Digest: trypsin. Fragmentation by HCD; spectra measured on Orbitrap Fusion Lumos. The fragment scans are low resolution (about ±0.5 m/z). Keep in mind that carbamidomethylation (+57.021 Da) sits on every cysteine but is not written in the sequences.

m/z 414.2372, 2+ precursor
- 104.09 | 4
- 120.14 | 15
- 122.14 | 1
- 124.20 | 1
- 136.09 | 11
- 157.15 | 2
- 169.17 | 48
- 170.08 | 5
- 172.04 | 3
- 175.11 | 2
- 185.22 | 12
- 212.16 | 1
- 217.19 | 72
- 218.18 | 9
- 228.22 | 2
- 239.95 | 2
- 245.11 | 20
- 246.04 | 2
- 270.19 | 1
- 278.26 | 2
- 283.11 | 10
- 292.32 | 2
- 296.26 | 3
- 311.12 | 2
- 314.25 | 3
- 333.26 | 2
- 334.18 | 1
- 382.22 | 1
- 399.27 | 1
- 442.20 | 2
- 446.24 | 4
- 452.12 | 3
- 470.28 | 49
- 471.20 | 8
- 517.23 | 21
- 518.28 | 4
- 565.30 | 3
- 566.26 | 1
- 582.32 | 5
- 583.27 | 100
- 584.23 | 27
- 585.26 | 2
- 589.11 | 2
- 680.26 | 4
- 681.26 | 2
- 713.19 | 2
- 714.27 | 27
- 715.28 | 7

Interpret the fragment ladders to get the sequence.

The precursor m/z of 414.2372 at charge 2+ translates to a neutral mass of 826.460 Da.

y-ion ladder, read starting at the C-terminus, from H2O plus a proton (19.018):
y 185.22: +166.20 = an unread stretch
y 314.25: +129.03 = E
y 470.28: +156.03 = possibly R, or G + V (order not shown)
y 583.27: +112.99 = L/I
y 714.27: +131.00 = M
Last y ion to whole peptide (MH+): 113.20 = L/I

That gives LML(156.03 Da)E(166.20 Da); these steps do not settle the rest. Read L as L or I.

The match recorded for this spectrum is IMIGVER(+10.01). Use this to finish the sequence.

The gap of 156.03 is GV, calculated 156.090.
The gap of 166.20 is R(+10.01), calculated 166.109.
Peptide mass: 826.461 Da (calculated).

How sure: 99%
Identified fragments: 104.09 = imm. M; 185.22 = y1; 217.19 = a2; 245.11 = b2; 283.11 = y5-H2O(2+); 296.26 = y2-H2O; 314.25 = y2; 452.12 = y4-H2O; 470.28 = y4; 471.20 = y4 13C; 565.30 = y5-H2O; 583.27 = y5; 584.23 = y5 13C; 714.27 = y6; 715.28 = y6 13C